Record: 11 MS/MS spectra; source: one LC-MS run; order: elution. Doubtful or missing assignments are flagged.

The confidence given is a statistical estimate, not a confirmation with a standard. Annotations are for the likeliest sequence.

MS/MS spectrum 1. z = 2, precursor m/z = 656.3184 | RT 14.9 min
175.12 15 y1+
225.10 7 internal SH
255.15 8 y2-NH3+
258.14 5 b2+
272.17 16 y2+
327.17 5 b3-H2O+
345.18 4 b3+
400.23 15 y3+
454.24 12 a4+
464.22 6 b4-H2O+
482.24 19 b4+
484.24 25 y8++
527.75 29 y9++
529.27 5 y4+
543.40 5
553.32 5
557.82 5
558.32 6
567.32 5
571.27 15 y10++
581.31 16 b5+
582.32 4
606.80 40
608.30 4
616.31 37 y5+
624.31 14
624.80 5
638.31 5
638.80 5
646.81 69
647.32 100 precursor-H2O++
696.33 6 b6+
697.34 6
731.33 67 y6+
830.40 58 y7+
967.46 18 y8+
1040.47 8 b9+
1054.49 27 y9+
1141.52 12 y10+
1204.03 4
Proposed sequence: (+42.01)-KSSHVDSEQPR
Reliability: firm
Alternatives: n/a
Chemical formula: C53H86N18O21
Calculated monoisotopic mass: 1310.6215 Da
Precursor mass error: +0.6 ppm
Share of listed intensity explained: 74%

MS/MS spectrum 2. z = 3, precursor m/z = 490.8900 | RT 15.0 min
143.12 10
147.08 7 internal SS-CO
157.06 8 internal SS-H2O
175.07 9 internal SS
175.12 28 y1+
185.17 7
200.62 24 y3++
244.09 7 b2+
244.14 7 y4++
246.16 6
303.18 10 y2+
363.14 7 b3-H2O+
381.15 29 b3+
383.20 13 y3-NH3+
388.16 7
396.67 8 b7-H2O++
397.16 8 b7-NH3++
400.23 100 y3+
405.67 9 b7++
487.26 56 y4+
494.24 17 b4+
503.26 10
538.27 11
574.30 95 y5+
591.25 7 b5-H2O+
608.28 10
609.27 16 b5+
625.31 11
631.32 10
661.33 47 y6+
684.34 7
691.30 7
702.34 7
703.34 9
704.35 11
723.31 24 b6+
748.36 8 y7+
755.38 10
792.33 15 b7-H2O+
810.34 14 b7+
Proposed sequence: DQHLN(+0.98)NSSSSPQR
Reliability: fair
Alternatives: DQHLNN(+0.98)SSSSPQR - speculative

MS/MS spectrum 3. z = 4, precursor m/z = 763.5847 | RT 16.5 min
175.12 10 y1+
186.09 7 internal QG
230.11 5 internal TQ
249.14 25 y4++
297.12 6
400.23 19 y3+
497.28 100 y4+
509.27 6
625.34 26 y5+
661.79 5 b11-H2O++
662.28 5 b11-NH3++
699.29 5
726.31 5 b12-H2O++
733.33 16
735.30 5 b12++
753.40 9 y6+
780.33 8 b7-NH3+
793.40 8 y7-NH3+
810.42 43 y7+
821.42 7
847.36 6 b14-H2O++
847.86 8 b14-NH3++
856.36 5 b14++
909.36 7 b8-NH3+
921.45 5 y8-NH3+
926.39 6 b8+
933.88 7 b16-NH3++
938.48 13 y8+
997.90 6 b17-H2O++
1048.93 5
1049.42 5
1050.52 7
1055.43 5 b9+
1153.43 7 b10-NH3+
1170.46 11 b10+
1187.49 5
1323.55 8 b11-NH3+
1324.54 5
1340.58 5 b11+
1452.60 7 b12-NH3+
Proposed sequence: QPREDGNEEDK(+42.01)ENQGDETQGQQPPQR
Reliability: good
Alternatives: (+42.01)-QPREDGNEEDKENQGDETQGQQPPQR - speculative
Chemical formula: C120H187N41O53
Calculated monoisotopic mass: 3050.3198 Da
Precursor mass error: -3.3 ppm
Share of listed intensity explained: 85%

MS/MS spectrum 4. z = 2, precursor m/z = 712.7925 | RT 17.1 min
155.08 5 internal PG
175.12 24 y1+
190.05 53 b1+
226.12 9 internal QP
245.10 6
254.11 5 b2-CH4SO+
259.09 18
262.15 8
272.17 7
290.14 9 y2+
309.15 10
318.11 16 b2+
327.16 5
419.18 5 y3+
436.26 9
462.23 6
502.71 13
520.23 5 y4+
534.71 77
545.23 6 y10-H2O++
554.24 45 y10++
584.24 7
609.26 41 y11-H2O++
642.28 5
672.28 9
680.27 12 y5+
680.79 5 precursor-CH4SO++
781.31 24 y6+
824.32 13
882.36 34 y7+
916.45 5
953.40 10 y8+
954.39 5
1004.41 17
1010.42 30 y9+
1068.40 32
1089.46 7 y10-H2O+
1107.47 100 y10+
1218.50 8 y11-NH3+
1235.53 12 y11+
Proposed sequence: (+42.01)-M(+15.99)QPGATTC(+57.02)TEDR
Reliability: firm
Alternatives: n/a
Chemical formula: C54H89N17O24S2
Calculated monoisotopic mass: 1423.5708 Da
Precursor mass error: -0.2 ppm
Share of listed intensity explained: 65%

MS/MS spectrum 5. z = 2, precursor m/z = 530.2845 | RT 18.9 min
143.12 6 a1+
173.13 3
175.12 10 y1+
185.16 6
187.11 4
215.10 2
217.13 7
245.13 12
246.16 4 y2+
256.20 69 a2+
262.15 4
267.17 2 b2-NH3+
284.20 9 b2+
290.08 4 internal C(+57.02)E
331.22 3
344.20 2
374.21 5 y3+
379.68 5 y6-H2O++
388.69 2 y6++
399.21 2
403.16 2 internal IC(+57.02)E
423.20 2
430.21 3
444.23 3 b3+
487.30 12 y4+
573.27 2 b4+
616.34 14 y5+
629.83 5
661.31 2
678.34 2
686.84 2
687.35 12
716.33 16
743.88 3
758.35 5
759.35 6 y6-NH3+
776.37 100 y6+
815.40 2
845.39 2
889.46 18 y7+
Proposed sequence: (+42.01)-KIC(+57.02)ELQAR
Reliability: firm
Alternatives: n/a
Chemical formula: C44H78N14O14S
Calculated monoisotopic mass: 1058.5543 Da
Precursor mass error: +0.2 ppm
Share of listed intensity explained: 73%

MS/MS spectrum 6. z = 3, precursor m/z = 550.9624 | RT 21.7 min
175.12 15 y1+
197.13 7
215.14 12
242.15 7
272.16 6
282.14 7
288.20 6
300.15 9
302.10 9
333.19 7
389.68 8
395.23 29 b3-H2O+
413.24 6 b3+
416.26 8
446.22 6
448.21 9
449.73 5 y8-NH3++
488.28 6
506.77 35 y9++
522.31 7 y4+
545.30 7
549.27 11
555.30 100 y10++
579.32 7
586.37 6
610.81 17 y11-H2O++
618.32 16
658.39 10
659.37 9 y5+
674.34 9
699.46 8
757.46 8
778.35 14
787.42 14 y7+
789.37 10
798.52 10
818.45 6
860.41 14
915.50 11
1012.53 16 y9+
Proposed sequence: (+42.01)-ELKEPPQGAHFLSR
Reliability: good
Alternatives: n/a
Chemical formula: C74H115N21O22
Calculated monoisotopic mass: 1649.8526 Da
Precursor mass error: +7.8 ppm
Share of listed intensity explained: 50%

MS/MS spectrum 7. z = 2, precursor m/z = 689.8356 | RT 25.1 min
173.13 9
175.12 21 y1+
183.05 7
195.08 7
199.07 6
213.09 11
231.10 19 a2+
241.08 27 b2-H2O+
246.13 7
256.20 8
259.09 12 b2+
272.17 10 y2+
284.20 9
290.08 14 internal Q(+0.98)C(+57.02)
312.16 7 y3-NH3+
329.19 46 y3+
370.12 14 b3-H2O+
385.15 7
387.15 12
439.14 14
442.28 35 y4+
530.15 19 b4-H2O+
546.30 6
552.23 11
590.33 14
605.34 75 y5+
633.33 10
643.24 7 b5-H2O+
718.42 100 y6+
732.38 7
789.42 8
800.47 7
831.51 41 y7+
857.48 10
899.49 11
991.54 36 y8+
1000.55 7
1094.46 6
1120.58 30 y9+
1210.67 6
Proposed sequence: EEQ(+0.98)C(+57.02)ILYLGPR
Reliability: firm
Alternatives: n/a
Chemical formula: C60H95N15O20S
Calculated monoisotopic mass: 1377.6599 Da
Precursor mass error: -2.3 ppm
Share of listed intensity explained: 72%

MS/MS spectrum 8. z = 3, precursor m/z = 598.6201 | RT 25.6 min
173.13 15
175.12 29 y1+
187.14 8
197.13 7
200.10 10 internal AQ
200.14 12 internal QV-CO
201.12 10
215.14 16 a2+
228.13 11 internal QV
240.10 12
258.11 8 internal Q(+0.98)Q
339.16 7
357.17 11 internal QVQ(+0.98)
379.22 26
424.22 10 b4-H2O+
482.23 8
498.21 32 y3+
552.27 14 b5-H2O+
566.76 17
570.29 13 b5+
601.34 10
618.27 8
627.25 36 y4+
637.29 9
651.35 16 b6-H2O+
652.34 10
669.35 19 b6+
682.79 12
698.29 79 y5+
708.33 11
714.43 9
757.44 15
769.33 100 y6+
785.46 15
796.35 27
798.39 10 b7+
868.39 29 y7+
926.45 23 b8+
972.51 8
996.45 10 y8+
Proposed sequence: ELAQQVQ(+0.98)QVAAEYC(+57.02)R
Reliability: firm
Alternatives: n/a
Chemical formula: C75H120N22O27S
Calculated monoisotopic mass: 1792.8414 Da
Precursor mass error: -1.6 ppm
Share of listed intensity explained: 67%

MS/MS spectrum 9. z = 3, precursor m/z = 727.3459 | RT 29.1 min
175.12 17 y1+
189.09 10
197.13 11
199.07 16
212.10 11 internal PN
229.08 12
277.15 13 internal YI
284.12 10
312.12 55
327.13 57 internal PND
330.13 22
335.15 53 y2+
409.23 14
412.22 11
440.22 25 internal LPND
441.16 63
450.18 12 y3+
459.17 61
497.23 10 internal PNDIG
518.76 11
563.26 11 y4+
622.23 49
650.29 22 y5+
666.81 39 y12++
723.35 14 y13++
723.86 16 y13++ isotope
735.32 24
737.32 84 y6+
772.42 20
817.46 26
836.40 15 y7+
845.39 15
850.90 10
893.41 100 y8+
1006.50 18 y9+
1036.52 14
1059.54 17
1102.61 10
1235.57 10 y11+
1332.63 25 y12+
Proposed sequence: (+43.01)-ADTQYILPNDIGVSSLDC(+57.02)R
Reliability: firm
Alternatives: n/a
Chemical formula: C91H146N26O34S
Calculated monoisotopic mass: 2179.0215 Da
Precursor mass error: -2.6 ppm
Share of listed intensity explained: 53%

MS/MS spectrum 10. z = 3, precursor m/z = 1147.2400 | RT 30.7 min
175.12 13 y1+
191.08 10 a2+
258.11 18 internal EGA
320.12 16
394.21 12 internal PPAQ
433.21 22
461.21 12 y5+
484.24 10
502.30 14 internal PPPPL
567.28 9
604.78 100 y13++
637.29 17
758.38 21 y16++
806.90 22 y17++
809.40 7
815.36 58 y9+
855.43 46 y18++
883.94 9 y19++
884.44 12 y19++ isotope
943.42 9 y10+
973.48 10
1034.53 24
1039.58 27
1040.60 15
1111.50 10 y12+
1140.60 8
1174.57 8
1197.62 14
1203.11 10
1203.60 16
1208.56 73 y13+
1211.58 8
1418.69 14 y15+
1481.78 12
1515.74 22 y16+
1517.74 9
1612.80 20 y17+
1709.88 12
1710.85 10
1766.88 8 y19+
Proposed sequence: MSWLFGINKGPKGEGAGPPPPLPPAQPGAEGGGDR
Reliability: good
Alternatives: n/a
Chemical formula: C154H235N43O45S
Calculated monoisotopic mass: 3438.7143 Da
Precursor mass error: -4.7 ppm
Share of listed intensity explained: 66%

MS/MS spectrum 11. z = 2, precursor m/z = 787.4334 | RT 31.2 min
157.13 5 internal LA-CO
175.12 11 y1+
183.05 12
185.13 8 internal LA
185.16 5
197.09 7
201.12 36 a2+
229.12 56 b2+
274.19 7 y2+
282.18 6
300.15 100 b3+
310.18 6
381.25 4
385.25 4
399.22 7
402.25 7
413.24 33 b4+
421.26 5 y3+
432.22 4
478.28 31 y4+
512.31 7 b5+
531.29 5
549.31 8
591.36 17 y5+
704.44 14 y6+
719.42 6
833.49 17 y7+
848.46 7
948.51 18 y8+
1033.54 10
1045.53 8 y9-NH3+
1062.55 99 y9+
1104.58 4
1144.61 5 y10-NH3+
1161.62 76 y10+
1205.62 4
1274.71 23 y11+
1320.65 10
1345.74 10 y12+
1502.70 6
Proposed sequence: DLALVNDQ(+0.98)LLGFVR
Reliability: firm
Alternatives: n/a
Chemical formula: C71H116N18O22
Calculated monoisotopic mass: 1572.8512 Da
Precursor mass error: +0.7 ppm
Share of listed intensity explained: 83%

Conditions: Derived from Homo sapiens. A COFRADIC protocol is applied to enrich ubiquitinated peptides from a native human Jurkat cell lysate and map endogenous ubiquitination sites without tagged ubiquitin or remnant antibodies. A single lysate was processed and its COFRADIC fractions were analysed separately by LC-MS/MS. The sample: run type: fraction series; strain: Jurkat; material: cell lysate; extract: ubiquitinated peptides (COFRADIC enrichment); method: Q Exactive. Proteins were cut into peptides with trypsin. Fragmentation by HCD.